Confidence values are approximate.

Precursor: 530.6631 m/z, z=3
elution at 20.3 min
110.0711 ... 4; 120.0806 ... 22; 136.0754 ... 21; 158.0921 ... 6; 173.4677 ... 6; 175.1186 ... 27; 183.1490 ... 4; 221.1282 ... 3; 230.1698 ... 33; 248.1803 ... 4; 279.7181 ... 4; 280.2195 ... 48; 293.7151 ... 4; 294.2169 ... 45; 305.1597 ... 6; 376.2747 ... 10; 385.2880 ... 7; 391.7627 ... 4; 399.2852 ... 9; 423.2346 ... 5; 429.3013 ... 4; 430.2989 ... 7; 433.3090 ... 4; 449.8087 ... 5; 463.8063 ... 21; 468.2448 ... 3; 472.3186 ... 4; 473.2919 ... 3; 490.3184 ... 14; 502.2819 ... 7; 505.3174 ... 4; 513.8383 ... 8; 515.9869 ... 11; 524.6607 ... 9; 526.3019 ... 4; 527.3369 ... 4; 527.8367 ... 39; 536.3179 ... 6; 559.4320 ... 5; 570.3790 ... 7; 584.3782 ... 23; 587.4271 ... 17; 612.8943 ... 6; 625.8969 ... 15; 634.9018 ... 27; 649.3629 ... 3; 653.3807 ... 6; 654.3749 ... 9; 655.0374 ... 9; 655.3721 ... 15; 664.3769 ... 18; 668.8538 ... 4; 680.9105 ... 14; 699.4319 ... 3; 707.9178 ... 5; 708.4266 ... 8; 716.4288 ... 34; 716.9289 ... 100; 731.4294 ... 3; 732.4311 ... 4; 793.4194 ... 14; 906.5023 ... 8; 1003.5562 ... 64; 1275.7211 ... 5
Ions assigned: 175.1186: y1 +R; 423.2346: y3 +TF; 536.3179: y4 +I; 664.3769: y5 +Q; 793.4194: y6 +E; 906.5023: y7 +L; 1003.5562: y8 +P; 502.2819: y8(2+); 587.4271: b1 +(+229.16)-K(+229.16); 294.2169: b1(2+); 399.2852: b3(2+) +PL; 463.8063: b4(2+) +E; 527.8367: b5(2+) +Q; 584.3782: b6(2+) +I; 634.9018: b7(2+) +T; 158.0921: y1-NH3; 305.1597: y2-NH3; 625.8969: b7-H2O(2+); 699.4319: b8-H2O(2+); 559.4320: a1; 524.6607: precursor-H2O(3+); 468.2448: int. PLEQ; 120.0806: Imm-F; 230.1698: intact tag
Leading candidate: (+229.16)-K(+229.16)PLEQITFR
ID confidence: 0.99
Mods: a TMT 6/10/11-plex tag on the N-terminus and a TMT 6/10/11-plex tag on K1
Calculated mass: 1588.9707 Da
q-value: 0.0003
Protein match: DNA-directed RNA polymerase II subunit RPB9-like zinc ribbon domain-containing protein (CTHT_0021750, G0S3M1)
Organism: Chaetomium thermophilum

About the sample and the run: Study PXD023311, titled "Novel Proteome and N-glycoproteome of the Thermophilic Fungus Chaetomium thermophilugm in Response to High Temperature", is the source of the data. The material is from Thermochaetoides thermophila. Conditions of this sample: strain: CGMCC 3.17990; material: mycelium; medium: CCM medium; time: 3 days growth; temperature: 30, 50 and 55 °C mixed in one TMT set; fraction: 6. Proteins were digested with trypsin. The instrument was Q Exactive Plus, and the fragmentation method was HCD.